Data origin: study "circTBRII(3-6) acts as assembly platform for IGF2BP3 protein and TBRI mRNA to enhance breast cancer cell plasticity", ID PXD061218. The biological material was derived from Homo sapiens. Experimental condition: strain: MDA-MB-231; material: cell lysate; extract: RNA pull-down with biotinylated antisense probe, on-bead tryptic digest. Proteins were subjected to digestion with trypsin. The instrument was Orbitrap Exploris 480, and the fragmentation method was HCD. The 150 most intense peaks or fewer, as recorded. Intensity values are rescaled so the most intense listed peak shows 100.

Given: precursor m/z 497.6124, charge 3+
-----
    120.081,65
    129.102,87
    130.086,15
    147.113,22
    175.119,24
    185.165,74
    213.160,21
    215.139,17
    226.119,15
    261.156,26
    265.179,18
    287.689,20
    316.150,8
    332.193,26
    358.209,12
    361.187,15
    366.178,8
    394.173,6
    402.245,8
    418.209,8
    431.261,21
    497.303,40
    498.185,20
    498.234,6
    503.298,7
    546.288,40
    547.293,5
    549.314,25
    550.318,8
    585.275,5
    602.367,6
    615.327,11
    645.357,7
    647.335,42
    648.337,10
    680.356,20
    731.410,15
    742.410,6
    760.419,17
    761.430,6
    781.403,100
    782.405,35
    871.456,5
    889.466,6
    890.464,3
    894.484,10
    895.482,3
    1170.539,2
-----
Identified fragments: 129.102 [y1-H2O]; 120.081 [F immonium]; 647.335 [y6]; 546.288 [y5]; 332.193 [y3]; 261.156 [y2]; 147.113 [y1]; 431.261 [y4]; 215.139 [int. LT]; 760.419 [y7]; 731.410 [b6]; 130.086 [y1-NH3]; 361.187 [int. NFV]; 648.337 [y6 isotope]; 316.150 [int. TDV]; 503.298 [b4]; 889.466 [y8]; 602.367 [b5]; 761.430 [y7 isotope]; 742.410 [y7-H2O]; 871.456 [y8-H2O]; 547.293 [y5 isotope]; 890.464 [y8 isotope]
Ranking:
#1 LKNFVELTDVANK 0.99
Theoretical neutral mass: 1489.8140 Da
Mass error: +0.9 ppm
Share of listed intensity explained: 48%
Cleavages seen: 9 of 12
Measured neutral mass: 1489.815 Da